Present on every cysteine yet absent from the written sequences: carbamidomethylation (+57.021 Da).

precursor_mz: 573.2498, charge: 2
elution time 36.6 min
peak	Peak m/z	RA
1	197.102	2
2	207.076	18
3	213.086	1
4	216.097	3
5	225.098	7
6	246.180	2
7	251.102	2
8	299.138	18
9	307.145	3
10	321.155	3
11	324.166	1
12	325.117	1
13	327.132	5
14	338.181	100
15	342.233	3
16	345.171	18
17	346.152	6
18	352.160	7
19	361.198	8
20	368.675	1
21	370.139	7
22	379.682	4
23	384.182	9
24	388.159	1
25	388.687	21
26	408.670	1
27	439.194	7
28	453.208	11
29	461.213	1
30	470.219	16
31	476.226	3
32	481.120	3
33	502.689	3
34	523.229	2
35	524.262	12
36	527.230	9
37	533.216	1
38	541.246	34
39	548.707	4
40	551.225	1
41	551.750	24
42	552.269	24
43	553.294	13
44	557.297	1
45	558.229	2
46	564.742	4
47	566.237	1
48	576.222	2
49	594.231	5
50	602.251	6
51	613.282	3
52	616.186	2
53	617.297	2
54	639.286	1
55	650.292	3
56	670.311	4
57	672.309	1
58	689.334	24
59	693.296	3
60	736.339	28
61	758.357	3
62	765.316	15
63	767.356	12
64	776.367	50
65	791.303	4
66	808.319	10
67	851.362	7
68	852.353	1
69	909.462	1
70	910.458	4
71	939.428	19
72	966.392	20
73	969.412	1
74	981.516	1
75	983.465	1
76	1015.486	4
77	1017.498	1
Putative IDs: {"[Carbamyl]-YYSHVDYR": "secure, 99%"}
Modified residues: carbamylation on the N-terminus | Chemical formula: C52H68N14O16 | Monoisotopic mass: 1144.4938 Da | Mass error: -7.6 ppm | Explained intensity: 52% | Bonds covered: 6 of 7 | Protein's organism: Homo sapiens | Residues the ladder does not order: Y7-R8
Matched peaks: {"y2": 338.18, "y3": 453.21, "y5": 689.33, "y5^2": 345.17, "y6": 776.37, "y6^2": 388.69, "y7": 939.43, "y7^2": 470.22, "b1": 207.08, "b2": 370.14, "b4": 594.23, "b5": 693.30, "b6": 808.32, "y2-NH3": 321.16, "y5-NH3": 672.31, "y6-H2O": 758.36, "y6-H2O^2": 379.68, "y7-H2O^2": 461.21, "b4-H2O": 576.22, "a4": 566.24, "p-NH3^2": 564.74, "internal-SH-CO": 197.10, "internal-SH": 225.10, "internal-YS": 251.10, "internal-SHV": 324.17, "internal-HVD": 352.16, "internal-YSH": 388.16, "internal-SHVD": 439.19}

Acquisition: Organism: Homo sapiens. Recorded for this sample: strain: BT-474; material: cultured breast cancer cells; extract: full proteome, hydrophilic strong anion exchange fractionation; fraction: 24. Enzyme: trypsin. Fragmentation by HCD.